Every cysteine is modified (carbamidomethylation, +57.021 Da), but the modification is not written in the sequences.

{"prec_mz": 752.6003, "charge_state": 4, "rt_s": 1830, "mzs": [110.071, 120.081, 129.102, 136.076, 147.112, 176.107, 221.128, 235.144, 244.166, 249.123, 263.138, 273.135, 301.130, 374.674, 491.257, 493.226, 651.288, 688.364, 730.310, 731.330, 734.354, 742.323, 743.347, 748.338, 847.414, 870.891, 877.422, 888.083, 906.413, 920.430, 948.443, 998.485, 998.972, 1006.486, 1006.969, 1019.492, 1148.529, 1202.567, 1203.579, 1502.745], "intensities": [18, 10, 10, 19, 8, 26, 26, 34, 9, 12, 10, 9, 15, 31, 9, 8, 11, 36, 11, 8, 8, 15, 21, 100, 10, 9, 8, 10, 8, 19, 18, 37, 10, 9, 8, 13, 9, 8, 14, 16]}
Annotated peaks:
120.081,imm F
221.128,a2+
249.123,b2+
374.674,y7++
491.257,y5+
651.288,y6+
748.338,y7+
847.414,y8+
888.083,y23+++
920.430,y24+++
1019.492,y10+
1148.529,y11+
Candidate peptides:
* FTPPPRPQQCMEFDKEATVPCSATGR, 90%
PTMs: only the fixed ones
Formula: C128H199N37O41S3
Explained intensity: 39%
Cleavages seen: 8 of 25
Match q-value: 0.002
Precursor neutral mass: 3006.372 Da
Order taken from the database: F1-T2, P4-K15, A17-T18, S22-R26

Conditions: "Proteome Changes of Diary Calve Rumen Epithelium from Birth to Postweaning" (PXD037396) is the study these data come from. Sample source (organism): Bos taurus. Sample details: strain: Holstein; material: rumen epithelium. Proteolysis was carried out with trypsin. Precursors were fragmented using HCD; instrument: Q Exactive HF.